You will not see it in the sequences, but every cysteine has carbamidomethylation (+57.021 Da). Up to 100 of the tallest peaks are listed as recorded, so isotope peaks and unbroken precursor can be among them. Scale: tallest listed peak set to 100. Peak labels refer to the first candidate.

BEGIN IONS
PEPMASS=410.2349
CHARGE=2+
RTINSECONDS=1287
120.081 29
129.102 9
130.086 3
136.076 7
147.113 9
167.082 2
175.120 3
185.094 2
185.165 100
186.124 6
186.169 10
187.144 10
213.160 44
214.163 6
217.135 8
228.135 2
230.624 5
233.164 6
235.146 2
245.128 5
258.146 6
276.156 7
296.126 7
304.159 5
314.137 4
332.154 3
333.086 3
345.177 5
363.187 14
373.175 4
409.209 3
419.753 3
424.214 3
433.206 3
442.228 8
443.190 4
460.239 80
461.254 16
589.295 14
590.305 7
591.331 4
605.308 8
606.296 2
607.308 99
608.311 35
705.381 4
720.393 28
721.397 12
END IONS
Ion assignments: {"147.113": "y1 +K", "276.156": "y2 +E", "363.187": "y3 +S", "460.239": "y4 +P", "230.624": "y4++", "607.308": "y5 +F", "304.159": "y5++", "720.393": "y6 +L", "213.160": "b2 +VL", "129.102": "y1-H2O", "130.086": "y1-NH3", "258.146": "y2-H2O", "345.177": "y3-H2O", "442.228": "y4-H2O", "589.295": "y5-H2O", "185.165": "a2", "167.082": "int(PS-H2O)", "185.094": "int(PS)", "217.135": "int(FP-CO)", "245.128": "int(FP)", "296.126": "int(PSE-H2O)", "314.137": "int(PSE)", "120.081": "immonium F", "186.169": "a2 isotope", "214.163": "b2 isotope", "608.311": "y5 isotope", "721.397": "y6 isotope"}
Top hit: VLFPSEK [0.99]
Elemental formula: C39H62N8O11
Explained intensity: 85%
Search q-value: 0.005
Neutral mass: 818.455 Da
Residues the ladder does not order: none

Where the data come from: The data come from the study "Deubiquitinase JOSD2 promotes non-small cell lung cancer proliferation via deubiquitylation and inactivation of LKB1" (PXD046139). The sample was obtained from Homo sapiens. Sample conditions: material: cell lysate affinity pull-down. Cleavage enzyme: trypsin. Recorded with HCD fragmentation (instrument: Q Exactive Plus).